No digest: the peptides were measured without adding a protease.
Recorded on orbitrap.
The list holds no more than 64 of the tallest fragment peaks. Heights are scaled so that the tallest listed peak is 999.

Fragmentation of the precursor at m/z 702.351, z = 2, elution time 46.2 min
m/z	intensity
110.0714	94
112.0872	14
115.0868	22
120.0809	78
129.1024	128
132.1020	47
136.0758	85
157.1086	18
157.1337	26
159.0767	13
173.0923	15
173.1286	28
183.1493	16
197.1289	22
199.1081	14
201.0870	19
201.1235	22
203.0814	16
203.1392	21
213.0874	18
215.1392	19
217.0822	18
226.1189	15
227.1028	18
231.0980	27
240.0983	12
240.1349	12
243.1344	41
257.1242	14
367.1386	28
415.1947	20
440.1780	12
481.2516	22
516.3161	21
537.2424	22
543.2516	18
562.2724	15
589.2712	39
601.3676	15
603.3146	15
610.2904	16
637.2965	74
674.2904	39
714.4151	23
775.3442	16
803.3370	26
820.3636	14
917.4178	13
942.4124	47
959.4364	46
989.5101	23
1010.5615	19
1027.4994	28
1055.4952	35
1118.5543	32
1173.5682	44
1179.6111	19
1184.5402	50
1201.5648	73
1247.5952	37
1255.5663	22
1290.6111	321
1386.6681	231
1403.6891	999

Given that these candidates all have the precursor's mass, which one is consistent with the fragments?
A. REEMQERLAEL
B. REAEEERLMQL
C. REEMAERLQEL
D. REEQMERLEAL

D. Number of matched b and y ions: 9 for A, 3 for B, 5 for C and 12 for D.

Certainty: very high
Explained peaks: 112.0872: imm R-17 | 132.1020: y1 | 203.1392: y2 | 415.1947: b3 | 543.2516: b4 | 601.3676: y5 | 674.2904: b5 | 775.3442: a6 | 803.3370: b6 | 942.4124: b7-17 | 959.4364: b7 | 989.5101: y8 | 1055.4952: b8-17 | 1118.5543: y9 | 1173.5682: a9 | 1184.5402: b9-17 | 1201.5648: b9 | 1247.5952: y10 | 1255.5663: b10-17 | 1403.6891: precursor